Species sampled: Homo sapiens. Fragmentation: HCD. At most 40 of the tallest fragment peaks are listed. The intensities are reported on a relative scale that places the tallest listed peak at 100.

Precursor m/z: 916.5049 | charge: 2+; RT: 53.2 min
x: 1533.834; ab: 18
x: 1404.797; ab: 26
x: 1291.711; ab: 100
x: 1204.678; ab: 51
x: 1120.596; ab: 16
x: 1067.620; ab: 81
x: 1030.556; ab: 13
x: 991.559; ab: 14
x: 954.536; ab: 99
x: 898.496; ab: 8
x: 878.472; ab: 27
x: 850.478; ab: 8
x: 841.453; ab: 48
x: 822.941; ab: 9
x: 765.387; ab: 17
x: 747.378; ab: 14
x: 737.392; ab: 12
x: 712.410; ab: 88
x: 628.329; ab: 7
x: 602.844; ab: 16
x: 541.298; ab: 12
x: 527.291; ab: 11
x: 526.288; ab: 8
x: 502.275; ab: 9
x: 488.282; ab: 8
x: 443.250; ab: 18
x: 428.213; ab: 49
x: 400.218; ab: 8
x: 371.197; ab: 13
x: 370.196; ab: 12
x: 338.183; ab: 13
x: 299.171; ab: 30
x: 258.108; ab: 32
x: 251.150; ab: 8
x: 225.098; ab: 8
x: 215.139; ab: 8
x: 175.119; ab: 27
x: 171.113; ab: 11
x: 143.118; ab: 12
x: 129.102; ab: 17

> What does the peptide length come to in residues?
A total of 17 residues.

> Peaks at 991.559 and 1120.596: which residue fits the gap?
The gap amounts to 129.037; the matching residue is glutamate (E) at residue mass 129.043.

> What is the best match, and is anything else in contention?
AVQEISHLIEPLANAAR
Reliability: 0.99

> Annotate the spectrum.
y1 (175.119), y5 (502.275), y7 (712.410), y8 (841.453), y9 (954.536), y10 (1067.620), y11 (1204.678), y11^2+ (602.844), y12 (1291.711), y13 (1404.797), y14 (1533.834), b2 (171.113), b3 (299.171), b4 (428.213), b5 (541.298), b6 (628.329), b7 (765.387), b8 (878.472), b9 (991.559), b10 (1120.596), y15-17^2+ (822.941), b7-18 (747.378), a2 (143.118), a4 (400.218), a7 (737.392), a8 (850.478), internal SH (225.098), internal HL (251.150), internal QE (258.108), internal ISH (338.183)

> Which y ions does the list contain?
y1, y5, y7, y8, y9, y10, y11, y12, y13 and y14.